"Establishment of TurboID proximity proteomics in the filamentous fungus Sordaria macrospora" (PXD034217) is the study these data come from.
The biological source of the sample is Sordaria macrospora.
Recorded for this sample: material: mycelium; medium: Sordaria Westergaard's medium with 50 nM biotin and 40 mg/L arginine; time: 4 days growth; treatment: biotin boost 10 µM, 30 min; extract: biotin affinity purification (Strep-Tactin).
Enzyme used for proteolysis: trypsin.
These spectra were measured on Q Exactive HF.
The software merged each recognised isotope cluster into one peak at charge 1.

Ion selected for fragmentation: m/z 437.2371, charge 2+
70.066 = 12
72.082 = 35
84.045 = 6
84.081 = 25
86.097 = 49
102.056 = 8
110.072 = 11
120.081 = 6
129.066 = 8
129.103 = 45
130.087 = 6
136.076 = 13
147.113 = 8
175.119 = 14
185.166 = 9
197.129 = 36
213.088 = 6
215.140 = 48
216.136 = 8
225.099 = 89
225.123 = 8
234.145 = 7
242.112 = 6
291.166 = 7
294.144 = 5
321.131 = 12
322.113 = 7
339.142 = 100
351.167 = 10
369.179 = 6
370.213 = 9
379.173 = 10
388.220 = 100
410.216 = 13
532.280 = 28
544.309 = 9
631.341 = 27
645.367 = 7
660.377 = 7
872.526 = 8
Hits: {"EISGVPGSK": "99%"}
Mods: none
Theoretical neutral mass: 872.4603 Da
Share of listed intensity explained: 55%
Backbone bonds with an ion: 6 of 8
Species: Sordaria macrospora
Neutral mass: 872.460 Da
Labelled peaks:
70.066	immonium P
72.082	immonium V
84.045	immonium E-H2O
84.081	immonium K-NH3
86.097	immonium L/I
102.056	a1
129.103	y1-H2O
130.087	y1-NH3
147.113	y1
197.129	internal VP
215.140	a2
216.136	y2-H2O
225.123	b2-H2O
234.145	y2
242.112	internal PGS
291.166	y3
369.179	b4-H2O
388.220	y4
544.309	y6
631.341	y7